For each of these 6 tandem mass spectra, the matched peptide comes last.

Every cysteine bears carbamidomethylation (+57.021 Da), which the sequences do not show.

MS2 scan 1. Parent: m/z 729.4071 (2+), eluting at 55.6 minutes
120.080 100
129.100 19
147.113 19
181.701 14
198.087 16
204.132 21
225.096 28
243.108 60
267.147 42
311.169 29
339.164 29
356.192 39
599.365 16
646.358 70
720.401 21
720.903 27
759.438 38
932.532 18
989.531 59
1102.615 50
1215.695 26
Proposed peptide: QNILTELPMTIGK (confidence 99%)
PTMs: none; Molecular formula: C64H112N16O20S; Intensity explained: 68%; Cleavages seen: 7 of 12
Ions assigned: 147.113 -> y(1), 204.132 -> y(2), 646.358 -> y(6), 759.438 -> y(7), 989.531 -> y(9), 1102.615 -> y(10), 1215.695 -> y(11), 243.108 -> b(2), 356.192 -> b(3), 129.100 -> y(1)-H2O, 225.096 -> b(2)-H2O, 339.164 -> b(3)-NH3, 720.401 -> p-H2O++, 720.903 -> p-H2O++ isotope

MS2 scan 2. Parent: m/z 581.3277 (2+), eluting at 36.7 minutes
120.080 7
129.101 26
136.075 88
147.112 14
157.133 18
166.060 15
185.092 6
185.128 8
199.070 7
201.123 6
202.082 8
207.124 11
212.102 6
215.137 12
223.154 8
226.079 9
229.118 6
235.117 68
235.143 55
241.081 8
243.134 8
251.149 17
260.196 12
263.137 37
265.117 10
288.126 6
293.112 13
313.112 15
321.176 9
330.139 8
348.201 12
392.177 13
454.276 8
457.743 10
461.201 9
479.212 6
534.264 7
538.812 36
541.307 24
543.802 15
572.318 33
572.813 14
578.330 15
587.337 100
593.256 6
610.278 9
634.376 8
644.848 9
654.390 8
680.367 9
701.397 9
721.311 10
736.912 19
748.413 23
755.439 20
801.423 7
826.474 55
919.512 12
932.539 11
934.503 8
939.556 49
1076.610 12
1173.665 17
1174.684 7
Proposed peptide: QTAINSLLSSK (confidence 85%) or other (confidence 15%)
PTMs: none; Molecular formula: C49H88N14O18; Intensity explained: 13%; Cleavages seen: 5 of 10
Ions assigned: 147.112 -> y(1), 321.176 -> y(3), 634.376 -> y(6), 748.413 -> y(7), 932.539 -> y(9), 129.101 -> y(1)-H2O, 212.102 -> b(2)-H2O, 572.318 -> p-H2O++, 572.813 -> p-NH3++

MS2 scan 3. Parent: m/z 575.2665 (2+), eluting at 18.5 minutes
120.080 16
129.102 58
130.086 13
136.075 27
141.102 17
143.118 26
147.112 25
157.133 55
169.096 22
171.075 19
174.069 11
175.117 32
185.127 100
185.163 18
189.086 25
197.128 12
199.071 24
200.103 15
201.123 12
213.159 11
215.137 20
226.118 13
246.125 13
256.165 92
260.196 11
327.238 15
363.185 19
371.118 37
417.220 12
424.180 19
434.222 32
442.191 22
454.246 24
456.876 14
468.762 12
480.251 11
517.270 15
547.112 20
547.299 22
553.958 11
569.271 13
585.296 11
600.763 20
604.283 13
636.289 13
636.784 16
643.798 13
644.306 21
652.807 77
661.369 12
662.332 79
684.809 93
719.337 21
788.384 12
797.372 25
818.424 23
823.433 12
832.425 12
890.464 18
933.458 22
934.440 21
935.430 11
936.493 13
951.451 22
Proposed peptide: ESDGVDIASEK (confidence 99%)
PTMs: none; Molecular formula: C46H76N12O22; Intensity explained: 24%; Cleavages seen: 7 of 10
Ions assigned: 147.112 -> y(1), 363.185 -> y(3), 434.222 -> y(4), 547.299 -> y(5), 662.332 -> y(6), 818.424 -> y(8), 933.458 -> y(9), 129.102 -> y(1)-H2O, 130.086 -> y(1)-NH3, 199.071 -> b(2)-H2O, 371.118 -> b(4)-H2O, 189.086 -> a(2)

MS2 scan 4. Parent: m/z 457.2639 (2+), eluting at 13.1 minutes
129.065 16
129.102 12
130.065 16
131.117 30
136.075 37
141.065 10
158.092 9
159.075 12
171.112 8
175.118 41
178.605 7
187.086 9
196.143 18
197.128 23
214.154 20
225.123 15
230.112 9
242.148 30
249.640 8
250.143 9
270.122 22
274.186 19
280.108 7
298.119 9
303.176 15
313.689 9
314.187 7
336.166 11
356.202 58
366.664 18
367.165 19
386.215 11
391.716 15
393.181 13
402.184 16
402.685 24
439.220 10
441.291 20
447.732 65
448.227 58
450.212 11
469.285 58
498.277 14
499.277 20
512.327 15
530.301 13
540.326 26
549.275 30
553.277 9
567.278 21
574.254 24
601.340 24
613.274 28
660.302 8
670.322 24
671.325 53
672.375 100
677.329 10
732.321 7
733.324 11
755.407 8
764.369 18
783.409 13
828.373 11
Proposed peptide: LQAAGQAVR (confidence 99%)
PTMs: none; Molecular formula: C38H68N14O12; Intensity explained: 21%; Cleavages seen: 5 of 8
Ions assigned: 175.118 -> y(1), 274.186 -> y(2), 530.301 -> y(5), 601.340 -> y(6), 672.375 -> y(7), 242.148 -> b(2), 158.092 -> y(1)-NH3, 783.409 -> y(8)-NH3, 225.123 -> b(2)-NH3, 214.154 -> a(2)

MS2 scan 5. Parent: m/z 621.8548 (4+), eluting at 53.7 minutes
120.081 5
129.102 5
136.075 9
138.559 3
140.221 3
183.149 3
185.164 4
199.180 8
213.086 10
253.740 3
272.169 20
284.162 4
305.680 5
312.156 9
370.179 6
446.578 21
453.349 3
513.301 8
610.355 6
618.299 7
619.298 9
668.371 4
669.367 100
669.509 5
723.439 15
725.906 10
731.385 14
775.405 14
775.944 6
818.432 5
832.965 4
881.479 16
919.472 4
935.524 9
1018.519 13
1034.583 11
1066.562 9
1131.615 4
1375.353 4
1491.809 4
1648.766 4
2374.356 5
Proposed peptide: VKGEVPIPDVLPGFARPPLTEPR (confidence 90%)
PTMs: none; Molecular formula: C115H186N30O31; Intensity explained: 60%; Cleavages seen: 8 of 22
Ions assigned: 272.169 -> y(2), 669.367 -> y(12)++, 446.578 -> y(12)+++, 725.906 -> y(13)++, 832.965 -> y(15)++, 881.479 -> y(16)++, 513.301 -> b(5), 610.355 -> b(6), 305.680 -> b(6)++, 723.439 -> b(7), 935.524 -> b(9), 1034.583 -> b(10), 213.086 -> int(PD), 312.156 -> int(PDV), 120.081 -> imm F

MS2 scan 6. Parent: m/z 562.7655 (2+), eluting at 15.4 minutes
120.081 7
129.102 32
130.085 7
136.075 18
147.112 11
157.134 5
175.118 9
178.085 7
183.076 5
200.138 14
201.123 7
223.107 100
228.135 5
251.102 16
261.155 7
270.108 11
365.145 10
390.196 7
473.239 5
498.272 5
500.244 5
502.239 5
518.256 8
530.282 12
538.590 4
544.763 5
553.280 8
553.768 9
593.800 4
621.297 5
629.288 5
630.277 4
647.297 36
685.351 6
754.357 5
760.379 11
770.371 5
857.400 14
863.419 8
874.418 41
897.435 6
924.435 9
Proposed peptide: SYNIEQNEK (confidence 99%)
PTMs: none; Molecular formula: C47H73N13O19; Intensity explained: 69%; Cleavages seen: 6 of 8
Ions assigned: 147.112 -> y(1), 390.196 -> y(3), 518.256 -> y(4), 647.297 -> y(5), 760.379 -> y(6), 874.418 -> y(7), 251.102 -> b(2), 365.145 -> b(3), 129.102 -> y(1)-H2O, 130.085 -> y(1)-NH3, 500.244 -> y(4)-H2O, 629.288 -> y(5)-H2O, 630.277 -> y(5)-NH3, 857.400 -> y(7)-NH3, 223.107 -> a(2), 200.138 -> int(NI-CO), 228.135 -> int(NI), 136.075 -> imm Y

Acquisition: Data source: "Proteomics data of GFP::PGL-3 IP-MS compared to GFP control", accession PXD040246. Taxonomy: Caenorhabditis elegans. Embryo extracts incubated with GFP-Trap beads, washed, boiled in SDS buffer, SDS-PAGE and in-gel digestion; nanoLC (C18, 73-min gradient) on Orbitrap Exploris 480 with FAIMS Pro (CV -45/-65), DDA, label-free quantification. Proteins were proteolysed with trypsin. Instrument and fragmentation method: Orbitrap Exploris 480, HCD.